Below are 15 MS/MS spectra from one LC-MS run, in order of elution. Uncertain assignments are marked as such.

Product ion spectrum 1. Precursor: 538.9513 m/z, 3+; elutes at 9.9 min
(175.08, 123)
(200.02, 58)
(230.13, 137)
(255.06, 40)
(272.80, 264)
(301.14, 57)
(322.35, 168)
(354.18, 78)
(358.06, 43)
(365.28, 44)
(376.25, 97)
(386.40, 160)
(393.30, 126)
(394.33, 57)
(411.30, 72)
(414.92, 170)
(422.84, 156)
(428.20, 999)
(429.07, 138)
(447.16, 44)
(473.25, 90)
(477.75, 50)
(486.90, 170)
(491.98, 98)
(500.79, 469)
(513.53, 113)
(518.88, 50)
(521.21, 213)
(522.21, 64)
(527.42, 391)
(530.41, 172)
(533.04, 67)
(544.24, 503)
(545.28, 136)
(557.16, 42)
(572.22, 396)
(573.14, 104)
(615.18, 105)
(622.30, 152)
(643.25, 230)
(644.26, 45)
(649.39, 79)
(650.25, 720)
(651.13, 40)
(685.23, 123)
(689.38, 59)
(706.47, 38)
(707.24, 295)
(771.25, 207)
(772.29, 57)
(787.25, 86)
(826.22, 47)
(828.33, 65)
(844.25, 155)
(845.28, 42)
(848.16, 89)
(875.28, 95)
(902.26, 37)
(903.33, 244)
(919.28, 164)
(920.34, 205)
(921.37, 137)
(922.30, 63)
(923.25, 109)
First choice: (+229.16)-GSVVAQGN(+0.98)GAPASNR (prob. 0.95)
Labelled peaks:
ion	m/z
y1	175.08
y3-H2O	358.06
b7²⁺	414.92
y9²⁺	422.84
y4	447.16
b3	473.25
y10-H2O²⁺	477.75
y10²⁺	486.90
b9²⁺	500.79
b10-H2O²⁺	527.42
y5	544.24
y5+i	545.28
b4	572.22
b4+i	573.14
y6	615.18
b5	643.25
b5+i	644.26
b6	771.25
b6+i	772.29
y8	787.25
y9-H2O	826.22
b7	828.33
y9	844.25
y9+i	845.28

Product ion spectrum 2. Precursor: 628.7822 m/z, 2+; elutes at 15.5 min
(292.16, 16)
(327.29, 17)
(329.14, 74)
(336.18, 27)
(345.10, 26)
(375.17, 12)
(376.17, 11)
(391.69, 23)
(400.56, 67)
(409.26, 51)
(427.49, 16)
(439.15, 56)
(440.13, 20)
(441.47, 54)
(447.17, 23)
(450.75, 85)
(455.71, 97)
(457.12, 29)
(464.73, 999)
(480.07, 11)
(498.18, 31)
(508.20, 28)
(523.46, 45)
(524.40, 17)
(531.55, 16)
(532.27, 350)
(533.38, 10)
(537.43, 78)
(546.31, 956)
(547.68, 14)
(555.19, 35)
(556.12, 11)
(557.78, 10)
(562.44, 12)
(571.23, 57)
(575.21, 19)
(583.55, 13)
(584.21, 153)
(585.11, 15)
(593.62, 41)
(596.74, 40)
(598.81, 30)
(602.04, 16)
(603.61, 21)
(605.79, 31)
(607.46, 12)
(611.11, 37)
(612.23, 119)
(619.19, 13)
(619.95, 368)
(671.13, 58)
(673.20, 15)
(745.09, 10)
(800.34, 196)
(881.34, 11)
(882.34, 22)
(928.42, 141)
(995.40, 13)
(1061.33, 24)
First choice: (+229.16)-C(+57.02)GHSEQYF (prob. 0.99)
Labelled peaks:
ion	m/z
y2	329.14
y3-H2O	439.15
b2	447.17
b6-H2O²⁺	455.71
y3	457.12
b6²⁺	464.73
b7²⁺	546.31
b3	584.21
b3+i	585.11
p-H2O²⁺	619.95
b5	800.34
b6	928.42

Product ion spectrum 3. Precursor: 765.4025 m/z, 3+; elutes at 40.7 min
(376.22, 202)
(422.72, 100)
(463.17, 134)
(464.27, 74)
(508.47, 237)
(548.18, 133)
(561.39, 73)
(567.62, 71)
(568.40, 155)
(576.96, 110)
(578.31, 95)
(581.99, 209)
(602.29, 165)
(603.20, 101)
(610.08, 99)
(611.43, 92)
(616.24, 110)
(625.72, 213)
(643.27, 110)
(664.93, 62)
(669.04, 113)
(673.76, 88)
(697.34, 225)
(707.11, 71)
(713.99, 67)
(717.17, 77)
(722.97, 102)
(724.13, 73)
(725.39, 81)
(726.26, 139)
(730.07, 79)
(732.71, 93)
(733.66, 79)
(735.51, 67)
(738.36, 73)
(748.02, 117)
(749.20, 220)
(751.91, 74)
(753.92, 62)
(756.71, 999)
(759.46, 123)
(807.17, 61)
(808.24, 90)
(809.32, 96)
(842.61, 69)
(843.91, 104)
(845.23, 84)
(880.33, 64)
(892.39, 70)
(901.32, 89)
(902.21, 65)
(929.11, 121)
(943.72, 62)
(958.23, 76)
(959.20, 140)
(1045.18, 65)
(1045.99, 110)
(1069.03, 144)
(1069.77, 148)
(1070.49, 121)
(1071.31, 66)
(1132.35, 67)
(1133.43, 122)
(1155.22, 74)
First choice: (+229.16)-K(+229.16)GSLGGGFSSGGFSGGSFSR (prob. 0.99)
Labelled peaks:
ion	m/z
y8²⁺ or b4²⁺	422.72
b7²⁺	508.47
b8²⁺	581.99
b9²⁺	625.72
y14²⁺ or b10²⁺	669.04
y7 or y15²⁺	697.34
b12²⁺ or y16²⁺	726.26
p-H2O³⁺	759.46
y9	901.32
y9+i	902.21
b17²⁺	943.72
y12	1132.35

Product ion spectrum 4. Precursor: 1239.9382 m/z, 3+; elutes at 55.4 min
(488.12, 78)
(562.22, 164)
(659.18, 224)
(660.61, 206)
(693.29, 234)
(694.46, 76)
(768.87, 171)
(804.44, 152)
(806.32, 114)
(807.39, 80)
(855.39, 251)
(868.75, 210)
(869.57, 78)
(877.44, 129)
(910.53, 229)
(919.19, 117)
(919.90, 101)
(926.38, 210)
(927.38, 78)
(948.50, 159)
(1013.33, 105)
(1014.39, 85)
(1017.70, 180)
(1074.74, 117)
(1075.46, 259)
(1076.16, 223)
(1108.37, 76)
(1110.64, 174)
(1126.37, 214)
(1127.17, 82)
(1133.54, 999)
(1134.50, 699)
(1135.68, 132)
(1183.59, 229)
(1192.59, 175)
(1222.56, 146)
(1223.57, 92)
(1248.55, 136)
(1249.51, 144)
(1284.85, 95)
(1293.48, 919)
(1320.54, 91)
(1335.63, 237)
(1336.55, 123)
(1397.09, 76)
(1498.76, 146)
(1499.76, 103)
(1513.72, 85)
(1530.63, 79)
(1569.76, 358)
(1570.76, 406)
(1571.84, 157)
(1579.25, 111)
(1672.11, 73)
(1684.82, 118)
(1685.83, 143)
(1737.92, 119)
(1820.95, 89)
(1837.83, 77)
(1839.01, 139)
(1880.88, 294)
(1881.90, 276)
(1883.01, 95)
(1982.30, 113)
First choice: (+229.16)-EEGNPVASLGHSEAETPVDAYSN(+0.98)GQAALMGEK(+229.16) (prob. 0.98)
Labelled peaks:
ion	m/z
y3	562.22
b4	659.18
y4	693.29
y4+i	694.46
b13²⁺	768.87
b14²⁺	804.44
y5	806.32
b6	855.39
b15²⁺	868.75
y6	877.44
b16-H2O²⁺	910.53
b16²⁺	919.19
b7	926.38
b7+i	927.38
y7	948.50
b8	1013.33
b8+i	1014.39
b18²⁺	1017.70
b19²⁺	1075.46
b9-H2O	1108.37
b20²⁺	1110.64
b9	1126.37
y9	1133.54
y9+i	1134.50
y10	1248.55
b23²⁺	1293.48
b11	1320.54
y11	1335.63
y11+i	1336.55
y25²⁺	1397.09
y12	1498.76
y12+i	1499.76
y28²⁺	1530.63
y13	1569.76
y14	1684.82
y14+i	1685.83
b16	1837.83
y16	1880.88
y16+i	1881.90

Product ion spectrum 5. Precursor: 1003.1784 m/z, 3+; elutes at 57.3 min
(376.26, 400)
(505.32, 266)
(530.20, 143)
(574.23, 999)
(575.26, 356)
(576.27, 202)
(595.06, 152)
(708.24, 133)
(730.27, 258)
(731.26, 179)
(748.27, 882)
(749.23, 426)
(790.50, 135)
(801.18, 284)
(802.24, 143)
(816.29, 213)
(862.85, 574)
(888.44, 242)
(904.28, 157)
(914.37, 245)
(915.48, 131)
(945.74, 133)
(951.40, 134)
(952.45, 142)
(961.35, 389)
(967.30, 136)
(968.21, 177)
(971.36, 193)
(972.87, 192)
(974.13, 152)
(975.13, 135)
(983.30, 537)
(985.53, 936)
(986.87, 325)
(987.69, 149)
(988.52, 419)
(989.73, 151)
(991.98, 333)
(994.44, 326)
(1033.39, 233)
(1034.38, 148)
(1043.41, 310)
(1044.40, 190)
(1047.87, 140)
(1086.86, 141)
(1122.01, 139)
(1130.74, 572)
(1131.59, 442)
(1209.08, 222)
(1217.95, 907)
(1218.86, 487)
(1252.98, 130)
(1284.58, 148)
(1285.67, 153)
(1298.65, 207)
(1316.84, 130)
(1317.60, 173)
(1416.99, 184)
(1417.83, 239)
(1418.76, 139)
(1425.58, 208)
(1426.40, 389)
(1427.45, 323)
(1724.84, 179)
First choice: (+229.16)-TQDGVALEIQPLNSQEGIDNEEK(+229.16) with a sodium ion in place of a proton (+21.982 Da) (unlocalised) (prob. 0.40)
Labelled peaks:
ion	m/z
y1	376.26
y2	505.32
b3	574.23
b3+i	575.26
b5	730.27
y4	748.27
y4+i	749.23
b6	801.18
b6+i	802.24
y13²⁺	862.85
b7	914.37
b7+i	915.48
y15²⁺	983.30
y7	1033.39
y7+i	1034.38
b8	1043.41
b8+i	1044.40
y16²⁺	1047.87
b19²⁺	1130.74
y20²⁺	1217.95
b10	1284.58
b22²⁺	1316.84

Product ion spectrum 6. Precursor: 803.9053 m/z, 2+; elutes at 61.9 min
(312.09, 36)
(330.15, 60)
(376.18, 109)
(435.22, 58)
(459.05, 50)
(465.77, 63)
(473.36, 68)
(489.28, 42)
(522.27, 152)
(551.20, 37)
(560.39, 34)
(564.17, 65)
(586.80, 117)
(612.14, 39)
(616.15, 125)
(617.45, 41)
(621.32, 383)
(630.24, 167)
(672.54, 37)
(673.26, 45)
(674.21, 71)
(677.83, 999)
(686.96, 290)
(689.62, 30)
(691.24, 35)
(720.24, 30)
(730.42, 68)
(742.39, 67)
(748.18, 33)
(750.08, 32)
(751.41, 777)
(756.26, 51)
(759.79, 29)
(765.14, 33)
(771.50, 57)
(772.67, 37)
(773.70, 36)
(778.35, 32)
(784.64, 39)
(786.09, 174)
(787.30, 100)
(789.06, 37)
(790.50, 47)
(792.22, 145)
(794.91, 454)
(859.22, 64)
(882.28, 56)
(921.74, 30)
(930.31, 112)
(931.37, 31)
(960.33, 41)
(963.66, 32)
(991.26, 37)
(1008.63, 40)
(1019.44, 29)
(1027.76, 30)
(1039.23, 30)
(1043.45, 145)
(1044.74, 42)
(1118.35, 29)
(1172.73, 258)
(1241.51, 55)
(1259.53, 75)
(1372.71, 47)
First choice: (+229.16)-TDAVNEALESLES (prob. 0.99)
Labelled peaks:
ion	m/z
y3-H2O	330.15
y4	435.22
a3	489.28
y5	564.17
b4	616.15
y7	748.18
p-H2O²⁺	794.91
b7	930.31
b7+i	931.37
y9	991.26
b8	1043.45
b9	1172.73
b10-H2O	1241.51
b11	1372.71

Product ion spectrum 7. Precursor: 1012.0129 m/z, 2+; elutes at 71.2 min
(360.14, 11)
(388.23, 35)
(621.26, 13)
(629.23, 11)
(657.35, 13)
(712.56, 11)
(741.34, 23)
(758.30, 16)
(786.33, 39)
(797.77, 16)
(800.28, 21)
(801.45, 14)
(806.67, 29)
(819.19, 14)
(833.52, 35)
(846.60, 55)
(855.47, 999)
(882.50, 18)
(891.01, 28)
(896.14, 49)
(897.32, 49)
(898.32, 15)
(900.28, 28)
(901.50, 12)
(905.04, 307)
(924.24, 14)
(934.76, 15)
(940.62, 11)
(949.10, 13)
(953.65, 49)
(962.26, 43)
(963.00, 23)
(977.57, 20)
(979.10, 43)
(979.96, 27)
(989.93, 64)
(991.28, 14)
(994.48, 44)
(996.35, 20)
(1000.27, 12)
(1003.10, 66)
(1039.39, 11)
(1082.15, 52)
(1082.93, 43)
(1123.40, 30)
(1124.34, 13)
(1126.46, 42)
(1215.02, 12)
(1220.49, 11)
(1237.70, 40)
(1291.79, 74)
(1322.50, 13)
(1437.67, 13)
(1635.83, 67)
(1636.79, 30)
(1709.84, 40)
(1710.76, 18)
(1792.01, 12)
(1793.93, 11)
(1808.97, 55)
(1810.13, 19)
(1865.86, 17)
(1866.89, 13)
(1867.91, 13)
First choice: (+229.16)-GTPTAENPEYLGLDVPV and a sodium ion in place of a proton (+21.982 Da), position not fixed by the fragments (prob. 0.90)
Labelled peaks:
ion	m/z
b2	388.23
b6	786.33
b7	900.28
p-H2O²⁺	1003.10
y10	1123.40
y10+i	1124.34
b9	1126.46
y11	1237.70
y15	1635.83
y15+i	1636.79
b14	1709.84
b14+i	1710.76
b15	1808.97
b15+i	1810.13

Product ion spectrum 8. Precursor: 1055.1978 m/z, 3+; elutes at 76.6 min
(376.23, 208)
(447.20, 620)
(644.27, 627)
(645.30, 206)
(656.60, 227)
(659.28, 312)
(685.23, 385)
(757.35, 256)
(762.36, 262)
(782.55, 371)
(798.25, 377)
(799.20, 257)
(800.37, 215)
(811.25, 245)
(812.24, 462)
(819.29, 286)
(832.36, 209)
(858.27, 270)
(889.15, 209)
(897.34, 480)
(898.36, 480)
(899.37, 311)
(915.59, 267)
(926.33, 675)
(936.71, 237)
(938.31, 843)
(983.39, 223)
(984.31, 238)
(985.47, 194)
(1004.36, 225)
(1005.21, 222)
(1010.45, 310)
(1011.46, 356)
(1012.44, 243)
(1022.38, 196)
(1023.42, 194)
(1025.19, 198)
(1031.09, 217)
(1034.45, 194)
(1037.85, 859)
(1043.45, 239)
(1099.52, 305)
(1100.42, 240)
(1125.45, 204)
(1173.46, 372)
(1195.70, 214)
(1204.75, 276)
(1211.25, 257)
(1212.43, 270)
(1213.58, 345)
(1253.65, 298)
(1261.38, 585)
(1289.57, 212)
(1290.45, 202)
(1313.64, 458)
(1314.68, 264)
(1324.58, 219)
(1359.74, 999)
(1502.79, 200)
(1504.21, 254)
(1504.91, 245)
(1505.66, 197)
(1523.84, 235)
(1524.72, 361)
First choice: not identified

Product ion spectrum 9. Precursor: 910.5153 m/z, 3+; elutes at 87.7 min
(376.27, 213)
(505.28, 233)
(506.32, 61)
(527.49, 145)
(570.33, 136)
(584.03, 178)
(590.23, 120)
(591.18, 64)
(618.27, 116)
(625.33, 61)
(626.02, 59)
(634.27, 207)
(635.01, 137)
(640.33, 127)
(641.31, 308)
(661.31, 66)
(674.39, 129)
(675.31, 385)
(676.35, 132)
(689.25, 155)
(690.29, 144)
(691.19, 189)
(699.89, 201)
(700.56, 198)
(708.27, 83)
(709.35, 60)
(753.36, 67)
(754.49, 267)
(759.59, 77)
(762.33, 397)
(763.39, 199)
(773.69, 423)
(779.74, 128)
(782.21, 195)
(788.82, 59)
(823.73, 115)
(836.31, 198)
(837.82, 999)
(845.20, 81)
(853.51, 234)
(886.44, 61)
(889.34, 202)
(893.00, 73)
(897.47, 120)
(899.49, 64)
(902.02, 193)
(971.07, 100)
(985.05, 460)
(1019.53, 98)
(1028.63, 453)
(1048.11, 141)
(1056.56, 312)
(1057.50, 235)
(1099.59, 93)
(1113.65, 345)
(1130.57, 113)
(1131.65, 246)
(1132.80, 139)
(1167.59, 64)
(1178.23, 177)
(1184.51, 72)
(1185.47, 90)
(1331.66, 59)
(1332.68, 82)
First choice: (+229.16)-SK(+229.16)PPANITMFQFFSGIEK(+229.16) (prob. 0.99)
Labelled peaks:
ion	m/z
y1	376.27
y2	505.28
y2+i	506.32
b6²⁺	527.49
b7²⁺	584.03
y3	618.27
b8²⁺	634.27
b2	674.39
y4	675.31
y4+i	676.35
b9²⁺	699.89
b3-NH3	754.49
y5	762.33
y5+i	763.39
b10²⁺	773.69
b11²⁺	837.82
b12-H2O²⁺	902.02
y15-H2O²⁺	971.07
y16²⁺	1028.63
y7	1056.56
y7+i	1057.50
y8-NH3	1167.59
y8	1184.51
y9	1331.66

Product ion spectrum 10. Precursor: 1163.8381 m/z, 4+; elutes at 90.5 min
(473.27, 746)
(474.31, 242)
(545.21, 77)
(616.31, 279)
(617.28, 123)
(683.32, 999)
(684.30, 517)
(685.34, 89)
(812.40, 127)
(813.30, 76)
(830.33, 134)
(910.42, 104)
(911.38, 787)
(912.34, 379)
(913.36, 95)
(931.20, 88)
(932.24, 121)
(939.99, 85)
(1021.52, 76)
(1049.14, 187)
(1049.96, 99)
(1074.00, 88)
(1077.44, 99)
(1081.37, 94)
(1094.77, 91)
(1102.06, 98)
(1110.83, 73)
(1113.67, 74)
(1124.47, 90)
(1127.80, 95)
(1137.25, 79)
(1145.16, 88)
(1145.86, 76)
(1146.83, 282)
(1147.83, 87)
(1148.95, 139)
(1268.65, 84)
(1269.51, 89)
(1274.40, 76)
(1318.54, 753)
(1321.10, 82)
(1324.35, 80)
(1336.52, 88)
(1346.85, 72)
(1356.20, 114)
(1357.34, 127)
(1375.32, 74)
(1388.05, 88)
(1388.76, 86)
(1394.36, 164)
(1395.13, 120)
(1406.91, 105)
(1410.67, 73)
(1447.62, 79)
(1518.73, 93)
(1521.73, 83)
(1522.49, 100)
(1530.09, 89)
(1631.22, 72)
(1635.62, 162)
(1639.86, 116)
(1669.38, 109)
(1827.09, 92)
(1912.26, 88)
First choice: (+229.16)-DTVAPVVPDLSSDIDTSNFDDLEEDK(+229.16)GEEETFPIPK(+229.16) selected as M+1 (prob. 0.80)
Labelled peaks:
ion	m/z
y2	473.27
y2+i	474.31
b3	545.21
b4	616.31
b4+i	617.28
y4	683.32
y4+i	684.30
b6 or y5-H2O	812.40
y5	830.33
b7	911.38
b7+i	912.34
y24³⁺	1081.37
b19²⁺	1102.06
y9	1318.54
b12	1410.67

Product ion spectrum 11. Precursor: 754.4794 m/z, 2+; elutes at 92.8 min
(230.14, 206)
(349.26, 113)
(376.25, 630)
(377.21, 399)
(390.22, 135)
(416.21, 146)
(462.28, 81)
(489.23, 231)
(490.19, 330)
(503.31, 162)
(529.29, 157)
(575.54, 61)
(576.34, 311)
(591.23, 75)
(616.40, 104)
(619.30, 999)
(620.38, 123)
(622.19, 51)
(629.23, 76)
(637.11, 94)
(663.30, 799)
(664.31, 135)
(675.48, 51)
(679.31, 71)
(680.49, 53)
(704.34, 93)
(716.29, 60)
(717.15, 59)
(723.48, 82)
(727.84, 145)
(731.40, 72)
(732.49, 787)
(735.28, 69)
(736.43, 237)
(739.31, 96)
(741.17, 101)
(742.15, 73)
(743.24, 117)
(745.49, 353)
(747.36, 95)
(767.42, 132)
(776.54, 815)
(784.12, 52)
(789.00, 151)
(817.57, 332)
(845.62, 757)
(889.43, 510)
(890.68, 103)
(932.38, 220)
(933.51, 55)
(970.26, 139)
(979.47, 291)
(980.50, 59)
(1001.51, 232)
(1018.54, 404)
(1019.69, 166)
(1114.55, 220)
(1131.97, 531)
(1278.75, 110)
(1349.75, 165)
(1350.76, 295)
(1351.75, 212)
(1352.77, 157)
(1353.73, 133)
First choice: (+229.16)-FLEIISSIK(+229.16) (prob. 0.99)
Labelled peaks:
ion	m/z
a1	349.26
y1	376.25
a2	462.28
y2	489.23
b2	490.19
y3	576.34
a3	591.23
b3	619.30
b3+i	620.38
y4	663.30
y4+i	664.31
b4	732.49
p-H2O²⁺	745.49
y5	776.54
b5	845.62
y6	889.43
b6	932.38
b6+i	933.51
b7-H2O or y7-NH3	1001.51
y7	1018.54
b8-H2O or y8-NH3	1114.55
y8	1131.97

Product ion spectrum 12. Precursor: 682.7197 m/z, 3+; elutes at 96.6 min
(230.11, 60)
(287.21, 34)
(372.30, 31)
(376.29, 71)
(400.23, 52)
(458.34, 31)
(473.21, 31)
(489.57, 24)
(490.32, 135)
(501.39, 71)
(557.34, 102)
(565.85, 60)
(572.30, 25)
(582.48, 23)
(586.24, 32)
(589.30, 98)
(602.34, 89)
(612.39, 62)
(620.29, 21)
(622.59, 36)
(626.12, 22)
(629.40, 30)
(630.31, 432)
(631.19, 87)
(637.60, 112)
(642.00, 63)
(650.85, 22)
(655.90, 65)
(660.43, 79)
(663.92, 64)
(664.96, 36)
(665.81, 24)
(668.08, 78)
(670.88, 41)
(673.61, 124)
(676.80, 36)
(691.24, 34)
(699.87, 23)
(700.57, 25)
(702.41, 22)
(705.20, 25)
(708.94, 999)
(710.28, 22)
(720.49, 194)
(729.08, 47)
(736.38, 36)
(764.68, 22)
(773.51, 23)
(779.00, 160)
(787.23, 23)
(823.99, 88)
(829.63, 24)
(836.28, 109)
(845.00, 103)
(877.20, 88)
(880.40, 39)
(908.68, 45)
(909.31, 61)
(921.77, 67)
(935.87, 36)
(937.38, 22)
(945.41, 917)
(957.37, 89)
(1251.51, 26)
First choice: unidentified

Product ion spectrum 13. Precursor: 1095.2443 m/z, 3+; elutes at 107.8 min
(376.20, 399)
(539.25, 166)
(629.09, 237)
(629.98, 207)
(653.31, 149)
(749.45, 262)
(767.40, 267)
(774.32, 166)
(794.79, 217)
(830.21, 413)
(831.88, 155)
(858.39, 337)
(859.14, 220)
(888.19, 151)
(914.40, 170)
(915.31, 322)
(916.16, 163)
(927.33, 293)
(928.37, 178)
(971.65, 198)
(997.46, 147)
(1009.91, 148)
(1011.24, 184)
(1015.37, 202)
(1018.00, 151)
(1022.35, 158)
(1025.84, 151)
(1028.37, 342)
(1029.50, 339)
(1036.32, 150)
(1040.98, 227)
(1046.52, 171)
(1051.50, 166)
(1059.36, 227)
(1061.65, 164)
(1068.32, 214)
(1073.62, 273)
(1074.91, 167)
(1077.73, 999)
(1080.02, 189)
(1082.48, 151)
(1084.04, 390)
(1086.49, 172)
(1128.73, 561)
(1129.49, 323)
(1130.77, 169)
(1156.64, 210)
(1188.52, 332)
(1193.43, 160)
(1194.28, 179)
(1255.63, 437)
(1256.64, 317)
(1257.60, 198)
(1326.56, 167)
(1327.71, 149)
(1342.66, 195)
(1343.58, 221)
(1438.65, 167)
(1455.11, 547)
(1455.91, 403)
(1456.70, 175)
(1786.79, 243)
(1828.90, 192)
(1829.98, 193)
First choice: (+229.16)-LLGSDDINVVTC(+57.02)AAGILSNLTC(+57.02)NNYK(+229.16) (prob. 0.90)
Labelled peaks:
ion	m/z
y1	376.20
y2	539.25
y3	653.31
y4	767.40
b13²⁺	794.79
b14²⁺ or b6	830.21
b15²⁺	858.39
b16²⁺	915.31
y5	927.33
y5+i	928.37
b17²⁺	971.65
b18²⁺ or y16²⁺	1015.37
y6	1028.37
b20²⁺	1128.73
b9	1156.64
y8 or b10	1255.63
y9 or y22²⁺	1342.66
y10-NH3	1438.65
b25²⁺	1455.11
b16	1828.90
b16+i	1829.98

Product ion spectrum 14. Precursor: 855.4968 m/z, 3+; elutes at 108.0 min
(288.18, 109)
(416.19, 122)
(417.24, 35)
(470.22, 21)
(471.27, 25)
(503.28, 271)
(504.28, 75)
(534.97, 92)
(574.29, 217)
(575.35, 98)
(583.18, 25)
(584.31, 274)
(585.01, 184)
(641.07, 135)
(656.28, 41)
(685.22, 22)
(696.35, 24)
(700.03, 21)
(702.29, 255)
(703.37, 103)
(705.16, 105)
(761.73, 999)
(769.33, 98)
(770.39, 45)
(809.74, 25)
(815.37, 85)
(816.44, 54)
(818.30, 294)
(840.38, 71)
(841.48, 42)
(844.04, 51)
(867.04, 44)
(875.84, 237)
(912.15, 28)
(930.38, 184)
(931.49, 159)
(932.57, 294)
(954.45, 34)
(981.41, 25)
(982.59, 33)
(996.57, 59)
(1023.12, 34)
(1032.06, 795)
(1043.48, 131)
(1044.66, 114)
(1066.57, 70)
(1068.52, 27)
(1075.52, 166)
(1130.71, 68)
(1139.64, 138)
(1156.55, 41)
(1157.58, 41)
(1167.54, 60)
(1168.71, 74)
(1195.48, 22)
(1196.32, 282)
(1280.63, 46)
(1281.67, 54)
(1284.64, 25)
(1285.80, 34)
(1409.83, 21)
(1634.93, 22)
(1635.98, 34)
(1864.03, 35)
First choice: (+229.16)-QINALANNVLQLLDIQASQLR (prob. 0.99)
Labelled peaks:
ion	m/z
y2	288.18
y3	416.19
y3+i	417.24
b2	471.27
y4	503.28
y4+i	504.28
b8²⁺	534.97
y5	574.29
y5+i	575.35
b9²⁺	584.31
b10²⁺	641.07
b4	656.28
y6-NH3	685.22
y6	702.29
y6+i	703.37
b11²⁺	705.16
b12²⁺	761.73
b5	769.33
b5+i	770.39
y7	815.37
y7+i	816.44
b13²⁺	818.30
b6	840.38
b6+i	841.48
b14²⁺	875.84
y8	930.38
b7	954.45
b17²⁺	1032.06
y9	1043.48
b8	1068.52
b18²⁺	1075.52
y10	1156.55
b9	1167.54
b10	1280.63
y11	1284.64
b13	1634.93

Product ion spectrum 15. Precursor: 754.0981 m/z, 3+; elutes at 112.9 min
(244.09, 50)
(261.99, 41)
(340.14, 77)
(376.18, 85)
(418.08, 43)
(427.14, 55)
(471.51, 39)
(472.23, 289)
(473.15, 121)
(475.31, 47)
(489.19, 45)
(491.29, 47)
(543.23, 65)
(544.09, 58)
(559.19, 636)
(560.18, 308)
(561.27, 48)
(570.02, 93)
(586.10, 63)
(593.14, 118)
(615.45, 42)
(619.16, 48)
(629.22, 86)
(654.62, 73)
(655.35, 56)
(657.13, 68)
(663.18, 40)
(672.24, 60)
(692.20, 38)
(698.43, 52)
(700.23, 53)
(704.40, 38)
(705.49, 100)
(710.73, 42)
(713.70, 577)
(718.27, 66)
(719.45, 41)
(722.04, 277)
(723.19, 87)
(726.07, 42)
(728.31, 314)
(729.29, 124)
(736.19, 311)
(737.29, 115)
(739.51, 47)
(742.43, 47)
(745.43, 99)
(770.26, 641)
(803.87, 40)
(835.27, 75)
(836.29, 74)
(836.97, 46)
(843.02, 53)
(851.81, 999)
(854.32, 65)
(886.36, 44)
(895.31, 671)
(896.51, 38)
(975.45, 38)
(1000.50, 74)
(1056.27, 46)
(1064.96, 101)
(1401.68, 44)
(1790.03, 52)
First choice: (+229.16)-GLNTIPLFVQLLYSPIEN (prob. 0.90)
Labelled peaks:
ion	m/z
y2	261.99
y4	472.23
y4+i	473.15
y5	559.19
y5+i	560.18
b9²⁺	593.14
b11²⁺	713.70
y6	722.04
y6+i	723.19
b5	728.31
b5+i	729.29
b12²⁺	770.26
y7	835.27
b13²⁺	851.81
b14²⁺	895.31
b17²⁺	1064.96

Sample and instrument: Sample from Homo sapiens. The study maps proteins near the angiotensin II type 1 receptor (AT1R) after stimulation with six ligands of different bias (full agonist, partial agonist, G protein-biased and beta-arrestin-biased agonists) at 90 s, 10 min and 60 min, using APEX peroxidase proximity labeling in receptor-overexpressing cells. Biotinylated proteins were enriched and quantified by multiplexed TMT proteomics, with four independent experiments per time point. The digestion used trypsin. Fragmentation mode: CID. Fragment m/z values are accurate only to about 0.5.